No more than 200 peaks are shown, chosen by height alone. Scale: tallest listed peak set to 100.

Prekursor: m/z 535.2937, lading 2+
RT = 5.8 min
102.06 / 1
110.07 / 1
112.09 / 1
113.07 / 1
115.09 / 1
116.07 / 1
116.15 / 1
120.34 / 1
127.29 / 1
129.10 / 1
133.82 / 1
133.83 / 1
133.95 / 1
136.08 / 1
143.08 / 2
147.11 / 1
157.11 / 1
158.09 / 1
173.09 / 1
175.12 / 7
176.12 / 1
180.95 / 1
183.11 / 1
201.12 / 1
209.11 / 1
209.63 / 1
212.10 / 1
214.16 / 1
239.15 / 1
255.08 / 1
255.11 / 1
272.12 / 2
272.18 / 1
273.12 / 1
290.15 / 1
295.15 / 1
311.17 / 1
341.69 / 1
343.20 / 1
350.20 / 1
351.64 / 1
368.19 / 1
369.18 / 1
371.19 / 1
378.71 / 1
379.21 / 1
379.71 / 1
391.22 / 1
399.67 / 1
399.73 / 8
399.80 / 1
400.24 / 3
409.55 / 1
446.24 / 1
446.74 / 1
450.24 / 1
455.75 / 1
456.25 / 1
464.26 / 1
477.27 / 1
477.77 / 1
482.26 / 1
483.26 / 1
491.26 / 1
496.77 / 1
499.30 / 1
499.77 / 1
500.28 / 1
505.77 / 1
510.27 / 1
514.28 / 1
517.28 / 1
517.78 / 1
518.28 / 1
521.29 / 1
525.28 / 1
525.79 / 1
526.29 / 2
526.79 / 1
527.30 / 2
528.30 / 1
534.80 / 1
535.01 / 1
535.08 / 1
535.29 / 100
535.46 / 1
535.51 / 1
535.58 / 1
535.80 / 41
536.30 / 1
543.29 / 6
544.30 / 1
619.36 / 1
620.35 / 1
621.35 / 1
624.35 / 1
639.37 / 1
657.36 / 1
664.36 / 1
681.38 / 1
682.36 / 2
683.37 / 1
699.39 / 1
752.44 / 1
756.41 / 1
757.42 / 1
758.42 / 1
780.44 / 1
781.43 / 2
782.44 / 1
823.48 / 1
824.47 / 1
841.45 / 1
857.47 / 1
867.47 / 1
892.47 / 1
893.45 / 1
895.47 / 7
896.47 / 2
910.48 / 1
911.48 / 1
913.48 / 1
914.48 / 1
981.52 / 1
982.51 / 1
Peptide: AAEVRPGVDR (firm, 99%)
Modifications: none; Elemental formula: C44H76N16O15; Calculated monoisotopic mass: 1068.5676 Da; Error: +4.9 ppm; Backbone bonds with an ion: 9 of 9; Protein's organism: Acididesulfobacillus acetoxydans; Measured neutral mass: 1068.573 Da; Residues the ladder does not order: none
Peak labels: 102.06: immonium E; 112.09: immonium R-NH3; 115.09: a2; 143.08: b2; 157.11: y1-H2O; 158.09: y1-NH3; 175.12: y1; 176.12: y1 iso1; 272.12: b3; 273.12: y2-NH3; 290.15: y2; 341.69: y6-NH3++; 343.20: a4; 369.18: int. PGVD; 371.19: b4; 391.22: y7-NH3++; 399.73: y7++; 400.24: y7++ iso1; 446.24: y4; 455.75: y8-NH3++; 456.25: y8-NH3++ iso1; 464.26: y8++; 491.26: y9-NH3++; 499.30: a5; 499.77: y9++; 510.27: b5-NH3; 525.28: y5-H2O; 526.29: precursor-H2O++; 526.79: precursor-H2O++ iso1; 527.30: b5; 528.30: b5 iso1; 535.29: precursor++; 543.29: y5; 544.30: y5 iso1; 624.35: b6; 681.38: b7; 682.36: y6-NH3; 683.37: y6-NH3 iso1; 699.39: y6; 752.44: a8; 780.44: b8; 781.43: y7-NH3; 782.44: y7-NH3 iso1; 867.47: a9; 895.47: b9; 896.47: b9 iso1; 910.48: y8-NH3; 911.48: y8-NH3 iso1; 981.52: y9-NH3

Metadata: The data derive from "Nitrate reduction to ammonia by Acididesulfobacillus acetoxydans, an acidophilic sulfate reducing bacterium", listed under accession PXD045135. Source organism: Acididesulfobacillus acetoxydans. Sample details: strain: DSM 29876; material: cells; medium: anoxic basal medium with glycerol and yeast extract; time: mid-exponential phase; treatment: nitrate as electron acceptor (20 mM nitrate). The digesting enzyme was trypsin. Data were collected with HCD fragmentation on Orbitrap Exploris 480.